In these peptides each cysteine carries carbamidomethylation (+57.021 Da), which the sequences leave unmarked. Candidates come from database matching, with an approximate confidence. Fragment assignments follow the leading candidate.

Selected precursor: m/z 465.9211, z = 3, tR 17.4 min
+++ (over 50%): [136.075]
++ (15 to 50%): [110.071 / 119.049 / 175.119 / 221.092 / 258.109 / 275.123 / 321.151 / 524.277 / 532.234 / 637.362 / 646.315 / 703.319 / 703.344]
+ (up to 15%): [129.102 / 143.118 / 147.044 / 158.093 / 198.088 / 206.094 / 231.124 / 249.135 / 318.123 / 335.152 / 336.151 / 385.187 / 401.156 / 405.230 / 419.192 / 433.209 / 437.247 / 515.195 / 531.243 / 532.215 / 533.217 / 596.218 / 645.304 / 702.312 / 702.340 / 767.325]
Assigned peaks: 110.071 imm. H, 136.075 imm. Y, 158.093 y1-17, 175.119 y1, 249.135 b2-17, 321.151 y2-17, 437.247 y3, 524.277 y4, 637.362 y5
Interpretation: KHHQEVISVYR
P(correct): 0.90
Could also be: nothing close
Chemical formula: C62H98N20O17; Theoretical neutral mass: 1394.7419 Da; Explained intensity: 36%; Bond coverage: 4 of 10; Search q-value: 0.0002; Protein match: Ankycorbin (Rai14, Q9EP71); Position in protein: 936-946; Species: Mus musculus; Observed mass: 1394.741 Da; Stretches of unproven order: K1-V6, V9-Y10

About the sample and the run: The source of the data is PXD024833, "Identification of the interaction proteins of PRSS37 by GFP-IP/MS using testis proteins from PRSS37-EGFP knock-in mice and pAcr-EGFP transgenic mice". Derived from Mus musculus. The study seeks interaction partners of the testis serine protease PRSS37. GFP immunoprecipitations from testis lysates of PRSS37-EGFP knock-in heterozygous mice (three) were compared with those from pAcr-EGFP transgenic mice (three), which served as negative controls for nonspecific binding to anti-GFP beads. Sample details: material: testis; genotype: PRSS37-EGFP knock-in heterozygous; extract: anti-GFP immunoprecipitation. The peptides come from proteins digested with trypsin. Spectra from TripleTOF 5600.